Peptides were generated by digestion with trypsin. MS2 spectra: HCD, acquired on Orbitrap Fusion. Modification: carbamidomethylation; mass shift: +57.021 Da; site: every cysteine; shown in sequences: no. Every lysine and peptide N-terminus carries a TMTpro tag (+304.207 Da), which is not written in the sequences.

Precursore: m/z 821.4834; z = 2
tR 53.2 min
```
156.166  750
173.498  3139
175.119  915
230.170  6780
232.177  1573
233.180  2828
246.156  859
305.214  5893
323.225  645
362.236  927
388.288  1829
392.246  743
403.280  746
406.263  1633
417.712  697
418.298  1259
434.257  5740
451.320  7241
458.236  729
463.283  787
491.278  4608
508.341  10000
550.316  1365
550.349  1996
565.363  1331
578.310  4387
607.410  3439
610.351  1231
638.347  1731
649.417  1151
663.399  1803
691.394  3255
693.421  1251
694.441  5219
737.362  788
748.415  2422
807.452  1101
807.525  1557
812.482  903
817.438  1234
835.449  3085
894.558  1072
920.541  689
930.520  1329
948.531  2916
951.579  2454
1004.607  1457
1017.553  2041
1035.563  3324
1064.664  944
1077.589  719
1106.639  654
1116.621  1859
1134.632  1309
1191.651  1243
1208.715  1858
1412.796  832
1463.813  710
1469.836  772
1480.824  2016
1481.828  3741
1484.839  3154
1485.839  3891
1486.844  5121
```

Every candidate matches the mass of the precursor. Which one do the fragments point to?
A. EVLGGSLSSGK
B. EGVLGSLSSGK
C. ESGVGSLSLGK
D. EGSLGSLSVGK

Pick D, EGSLGSLSVGK. Count the b and y ions that match: 6 for A, 7 for B, 8 for C and 19 for D.

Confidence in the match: 99%
Peak assignments: 451.320 is y1 | 508.341 is y2 | 607.410 is y3 | 694.441 is y4 | 807.525 is y5 | 894.558 is y6 | 951.579 is y7 | 1064.664 is y8 | 1208.715 is y10 | 434.257 is b1 | 491.278 is b2 | 578.310 is b3 | 691.394 is b4 | 748.415 is b5 | 835.449 is b6 | 948.531 is b7 | 1035.563 is b8 | 1134.632 is b9 | 1191.651 is b10 | 817.438 is b6-H2O | 930.520 is b7-H2O | 1017.553 is b8-H2O | 1116.621 is b9-H2O | 406.263 is a1 | 463.283 is a2 | 550.316 is a3 | 663.399 is a4 | 807.452 is a6 | 920.541 is a7 | 1106.639 is a9 | 812.482 is parent-H2O²⁺ | 305.214 is whole tag